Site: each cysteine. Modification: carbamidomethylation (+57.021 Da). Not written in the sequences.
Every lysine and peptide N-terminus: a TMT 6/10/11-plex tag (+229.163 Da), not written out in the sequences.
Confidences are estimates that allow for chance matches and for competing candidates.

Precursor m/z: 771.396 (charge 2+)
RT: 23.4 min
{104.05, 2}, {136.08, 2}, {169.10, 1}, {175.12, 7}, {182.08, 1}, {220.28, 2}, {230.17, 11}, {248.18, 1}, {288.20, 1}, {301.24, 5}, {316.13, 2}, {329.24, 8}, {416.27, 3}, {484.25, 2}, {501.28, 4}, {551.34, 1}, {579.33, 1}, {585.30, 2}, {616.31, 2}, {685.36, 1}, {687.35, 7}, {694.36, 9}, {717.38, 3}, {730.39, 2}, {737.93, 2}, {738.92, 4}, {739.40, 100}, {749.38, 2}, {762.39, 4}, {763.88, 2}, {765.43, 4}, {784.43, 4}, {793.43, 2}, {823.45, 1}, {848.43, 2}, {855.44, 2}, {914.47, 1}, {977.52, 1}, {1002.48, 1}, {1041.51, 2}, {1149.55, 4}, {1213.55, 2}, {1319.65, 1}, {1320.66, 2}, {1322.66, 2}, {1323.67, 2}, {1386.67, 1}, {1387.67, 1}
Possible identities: {"VSYDVM[Oxidation]TPSAAR": "99%"}
Formula: C63[13C]4H109N16[15N]O22S
Share of listed intensity explained: 79%
Source protein: pre-crRNA processing endonuclease (cas5c, A0ABX6NI09)
Location: 26-37
Taxon: Oceanidesulfovibrio marinus
Measured neutral mass: 1540.777 Da
Assignments:
175.12	y1
501.28	y5
848.43	y8
1213.55	y11
329.24	b1
416.27	b2
579.33	b3
694.36	b4
793.43	b5
1041.51	b7
484.25	y5-NH3
585.30	y6-NH3
685.36	y7-CH4SO
784.43	y8-CH4SO
1149.55	y11-CH4SO
977.52	b7-CH4SO
301.24	a1
551.34	a3
765.43	a5
739.40	prec-CH4SO++
762.39	prec-H2O++
104.05	M immonium
136.08	Y immonium
230.17	whole tag

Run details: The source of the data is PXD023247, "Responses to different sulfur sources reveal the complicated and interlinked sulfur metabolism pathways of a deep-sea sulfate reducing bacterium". The biological material was derived from Oceanidesulfovibrio marinus. Sample conditions: run type: fraction series; strain: CS1; material: cells. The peptides result from digestion with trypsin. MS instrument: Q Exactive Plus | fragmentation: HCD.